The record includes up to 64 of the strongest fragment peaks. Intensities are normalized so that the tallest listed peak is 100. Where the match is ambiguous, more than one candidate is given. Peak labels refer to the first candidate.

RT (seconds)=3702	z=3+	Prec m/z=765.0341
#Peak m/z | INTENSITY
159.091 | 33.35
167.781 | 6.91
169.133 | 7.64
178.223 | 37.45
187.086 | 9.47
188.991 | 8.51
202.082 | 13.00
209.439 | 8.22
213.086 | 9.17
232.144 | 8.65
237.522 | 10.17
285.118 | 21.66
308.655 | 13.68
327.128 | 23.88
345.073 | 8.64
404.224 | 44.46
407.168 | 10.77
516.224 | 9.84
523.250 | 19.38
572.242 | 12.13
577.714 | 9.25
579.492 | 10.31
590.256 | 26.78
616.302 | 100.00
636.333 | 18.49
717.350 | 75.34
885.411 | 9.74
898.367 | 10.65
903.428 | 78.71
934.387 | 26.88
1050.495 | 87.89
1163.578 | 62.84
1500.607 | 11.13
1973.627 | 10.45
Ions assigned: immonium W (159.091), b_2 (202.082), internal PD (213.086), b_3-H2O (285.118), y_6²⁺ (308.655), internal PDN (327.128), y_4 (404.224), internal PDNPV (523.250), b_6-H2O (590.256), y_6 (616.302), internal PDNPVI (636.333), y_7 (717.350), y_8-H2O (885.411), y_8 (903.428), b_9 (934.387), y_9 (1050.495), y_10 (1163.578)
Candidate sequences:
* NSTFSAPDNPVIFWTPDTGAR - 90%
Modifications: none | Mass error: -0.3 ppm | Explained intensity: 78% | Bonds covered: 8 of 20 | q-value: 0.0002 | Protein match: LGFP repeat protein (MSMEG_2739, A0QVY4) | Measured neutral mass: 2292.080 Da

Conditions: The biological material was derived from Mycolicibacterium smegmatis. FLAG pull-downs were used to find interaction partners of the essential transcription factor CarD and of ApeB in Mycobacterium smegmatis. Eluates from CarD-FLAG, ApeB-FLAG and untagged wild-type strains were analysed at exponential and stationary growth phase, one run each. The protein sample was treated with trypsin for digestion. Acquired on Orbitrap Fusion Lumos with HCD.